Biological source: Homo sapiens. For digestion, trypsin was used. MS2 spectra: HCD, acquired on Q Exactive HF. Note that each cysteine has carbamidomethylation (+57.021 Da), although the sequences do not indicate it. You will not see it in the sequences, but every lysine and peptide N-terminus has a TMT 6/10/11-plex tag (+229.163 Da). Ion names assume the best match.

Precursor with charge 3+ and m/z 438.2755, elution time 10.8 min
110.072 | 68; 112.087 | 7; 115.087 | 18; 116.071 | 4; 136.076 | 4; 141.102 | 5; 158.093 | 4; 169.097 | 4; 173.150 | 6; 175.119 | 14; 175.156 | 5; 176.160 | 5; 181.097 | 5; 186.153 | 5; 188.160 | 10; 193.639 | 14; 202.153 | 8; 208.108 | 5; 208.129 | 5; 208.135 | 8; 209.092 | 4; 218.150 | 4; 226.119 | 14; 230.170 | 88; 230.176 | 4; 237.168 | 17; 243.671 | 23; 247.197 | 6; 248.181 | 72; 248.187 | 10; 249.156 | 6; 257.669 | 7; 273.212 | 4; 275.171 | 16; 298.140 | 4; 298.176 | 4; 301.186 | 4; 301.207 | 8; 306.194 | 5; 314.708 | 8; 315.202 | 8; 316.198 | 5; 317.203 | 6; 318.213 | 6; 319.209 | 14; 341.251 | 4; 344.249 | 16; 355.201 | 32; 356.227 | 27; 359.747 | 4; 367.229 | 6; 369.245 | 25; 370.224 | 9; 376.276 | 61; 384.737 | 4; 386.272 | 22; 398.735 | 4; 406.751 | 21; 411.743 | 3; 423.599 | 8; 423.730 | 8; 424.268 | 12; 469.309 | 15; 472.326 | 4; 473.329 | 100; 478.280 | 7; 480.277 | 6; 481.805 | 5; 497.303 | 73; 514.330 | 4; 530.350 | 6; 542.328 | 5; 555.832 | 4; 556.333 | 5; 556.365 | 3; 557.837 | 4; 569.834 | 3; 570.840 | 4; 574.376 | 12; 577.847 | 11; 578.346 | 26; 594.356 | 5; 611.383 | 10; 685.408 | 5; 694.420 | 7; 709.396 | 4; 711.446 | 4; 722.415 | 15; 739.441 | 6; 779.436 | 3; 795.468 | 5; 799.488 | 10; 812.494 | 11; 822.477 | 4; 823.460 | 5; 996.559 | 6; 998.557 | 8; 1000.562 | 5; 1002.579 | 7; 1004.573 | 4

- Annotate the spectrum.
  112.09 -> imm. R-NH3 | 193.64 -> b1++ | 230.17 -> tag ion | 237.17 -> y2++ | 249.16 -> b2-NH3++ | 257.67 -> b2++ | 306.19 -> b3++ | 370.22 -> b4++ | 376.28 -> y1 | 386.27 -> b1 | 411.74 -> b5-H2O++ | 473.33 -> y2 | 497.30 -> b2-NH3 | 514.33 -> b2 | 556.37 -> y3-H2O | 574.38 -> y3 | 594.36 -> b3-NH3 | 611.38 -> b3 | 685.41 -> y4-NH3 | 711.45 -> a4 | 722.42 -> b4-NH3 | 739.44 -> b4 | 799.49 -> y5 | 822.48 -> b5-H2O | 823.46 -> b5-NH3

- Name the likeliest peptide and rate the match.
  {"RQPQTPK": 0.99}